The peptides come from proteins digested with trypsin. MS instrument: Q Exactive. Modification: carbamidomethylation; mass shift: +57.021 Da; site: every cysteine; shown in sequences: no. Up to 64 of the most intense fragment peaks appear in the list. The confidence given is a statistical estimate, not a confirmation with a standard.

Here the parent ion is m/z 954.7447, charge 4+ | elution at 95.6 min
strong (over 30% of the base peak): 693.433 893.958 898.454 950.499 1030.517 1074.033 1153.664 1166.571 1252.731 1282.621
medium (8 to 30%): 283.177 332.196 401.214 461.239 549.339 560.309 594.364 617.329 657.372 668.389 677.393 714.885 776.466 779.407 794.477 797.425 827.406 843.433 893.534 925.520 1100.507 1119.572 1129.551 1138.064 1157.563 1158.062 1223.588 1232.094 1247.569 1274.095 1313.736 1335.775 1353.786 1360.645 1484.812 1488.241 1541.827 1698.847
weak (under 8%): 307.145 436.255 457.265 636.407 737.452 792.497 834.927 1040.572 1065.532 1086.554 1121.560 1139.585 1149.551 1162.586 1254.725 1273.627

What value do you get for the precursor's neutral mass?
Applying (m/z − 1.00728) × 4 yields 3814.950 Da.

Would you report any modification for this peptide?
No modification to report.

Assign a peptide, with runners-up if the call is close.
AFLEVGPKPTLVTMGQSCITQEDTLWVGSLRPER
Match probability: 0.99

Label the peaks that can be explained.
1166.571 = y20++; 1074.033 = y18++; 893.958 = y15++; 1030.517 = y17++; 950.499 = y16++; 1282.621 = y22++; 1153.664 = b11; 1252.731 = b12; 1138.064 = y19++; 843.433 = y14++; 1232.094 = y21++; 461.239 = b4; 657.372 = y11++; 779.407 = y13++; 1353.786 = b13; 1158.062 = y20-NH3++; 332.196 = b3; 1129.551 = y19-NH3++; 1335.775 = b13-H2O; 560.309 = b5; 668.389 = b13-H2O++; 677.393 = b13++; 714.885 = y12++; 401.214 = y3; 1313.736 = y11; 283.177 = int. GPK; 797.425 = y7-NH3; 617.329 = b6; 1484.812 = b14; 1157.563 = y20-H2O++; 1541.827 = b15; 1274.095 = y22-NH3++; 1223.588 = y21-NH3++; 1121.560 = b21-NH3++; 636.407 = int. PKPTLV; 834.927 = y14-NH3++; 457.265 = y8++; 1040.572 = b10